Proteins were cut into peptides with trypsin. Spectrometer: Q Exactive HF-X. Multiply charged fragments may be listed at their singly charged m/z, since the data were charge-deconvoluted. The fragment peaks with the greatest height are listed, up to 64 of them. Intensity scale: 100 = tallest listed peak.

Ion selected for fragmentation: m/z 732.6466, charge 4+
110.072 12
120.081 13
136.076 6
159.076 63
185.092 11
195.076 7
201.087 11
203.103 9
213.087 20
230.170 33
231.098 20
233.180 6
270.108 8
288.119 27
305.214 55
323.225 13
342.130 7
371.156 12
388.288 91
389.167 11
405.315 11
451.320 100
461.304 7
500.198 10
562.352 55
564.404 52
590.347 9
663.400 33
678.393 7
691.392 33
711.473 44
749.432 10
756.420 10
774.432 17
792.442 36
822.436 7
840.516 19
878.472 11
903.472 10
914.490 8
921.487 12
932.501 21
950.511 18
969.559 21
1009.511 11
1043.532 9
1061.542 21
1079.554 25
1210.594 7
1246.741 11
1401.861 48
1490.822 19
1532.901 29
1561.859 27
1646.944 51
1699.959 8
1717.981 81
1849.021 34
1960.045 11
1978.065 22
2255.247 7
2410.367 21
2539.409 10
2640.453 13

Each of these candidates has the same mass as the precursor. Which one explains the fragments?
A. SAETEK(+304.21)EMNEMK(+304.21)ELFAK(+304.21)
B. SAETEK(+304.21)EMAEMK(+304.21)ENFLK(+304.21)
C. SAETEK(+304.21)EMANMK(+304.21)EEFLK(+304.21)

Chosen: C (SAETEK(+304.21)EMANMK(+304.21)EEFLK(+304.21)).

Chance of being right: 0.99
Matched peaks:
120.081 immonium F
159.076 b2
201.087 internal-AE
203.103 internal-ET-28
213.087 internal-ET-18
231.098 internal-ET
270.108 b3-18
288.119 b3
305.214 intact tag
371.156 b4-18
389.167 b4
451.320 y1
500.198 b5-18
562.352 internal-EK(+304.21)
564.404 y2
663.400 internal-TEK(+304.21)
678.393 internal-NMK(+304.21)
691.392 internal-EK(+304.21)E
711.473 y3
749.432 internal-ANMK(+304.21)
792.442 internal-ETEK(+304.21)
822.436 internal-EK(+304.21)EM
840.516 y4
932.501 b6-18
950.511 b6
969.559 y5
1061.542 b7-18
1079.554 b7
1210.594 b8
1401.861 y6
1532.901 y7
1646.944 y8
1699.959 y9-18
1717.981 y9
1849.021 y10
1960.045 y11-18
1978.065 y11
2410.367 y12
2539.409 y13
2640.453 y14